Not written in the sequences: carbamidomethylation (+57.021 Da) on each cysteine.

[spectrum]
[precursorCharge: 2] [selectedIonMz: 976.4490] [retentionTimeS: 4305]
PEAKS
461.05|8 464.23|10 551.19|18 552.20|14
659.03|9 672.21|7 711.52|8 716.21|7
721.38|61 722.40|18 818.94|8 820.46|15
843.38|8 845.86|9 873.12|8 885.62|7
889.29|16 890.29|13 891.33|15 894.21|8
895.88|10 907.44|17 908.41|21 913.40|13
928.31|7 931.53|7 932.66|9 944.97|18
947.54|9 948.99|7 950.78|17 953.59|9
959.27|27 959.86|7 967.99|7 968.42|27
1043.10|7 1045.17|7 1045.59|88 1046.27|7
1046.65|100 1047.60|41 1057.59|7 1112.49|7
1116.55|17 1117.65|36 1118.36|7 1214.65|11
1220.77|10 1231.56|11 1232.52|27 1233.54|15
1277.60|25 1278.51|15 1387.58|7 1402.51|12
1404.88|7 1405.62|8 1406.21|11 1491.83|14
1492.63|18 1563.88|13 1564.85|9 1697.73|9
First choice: FNQASQCAPQVGLSDMAK
Certainty: 99%
Modifications: only the fixed ones
Elemental formula: C81H130N24O28S2
Theoretical neutral mass: 1950.8928 Da
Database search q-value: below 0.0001
Source protein: Uncharacterized protein (AB1Y20_019832, A0AB34JW83)
Protein's organism: Prymnesium parvum
Precursor neutral mass: 1950.883 Da
Order not shown by the fragments: F1-N2, Q3-A4, Q6-C7, P9-Q10, G12-L13, D15-K18
Annotation: y(4) 464.23 | y(5) 551.19 | y(7) 721.38 | y(7)+i 722.40 | y(8) 820.46 | y(16)²⁺ 845.86 | b(8) 907.44 | y(9)-NH3 931.53 | y(10) 1045.59 | y(11) 1116.55 | b(11)-NH3 1214.65 | b(11) 1231.56 | y(13)-NH3 1387.58 | y(13) 1404.88 | y(14) 1491.83

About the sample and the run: The sample originates from Prymnesium parvum. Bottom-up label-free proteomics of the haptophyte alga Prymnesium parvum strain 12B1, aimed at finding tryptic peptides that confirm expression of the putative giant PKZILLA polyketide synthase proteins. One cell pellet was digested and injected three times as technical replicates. Peptides were produced with trypsin as the protease. Data were collected with CID fragmentation on Orbitrap Fusion. The fragment scans are low resolution (about ±0.5 m/z).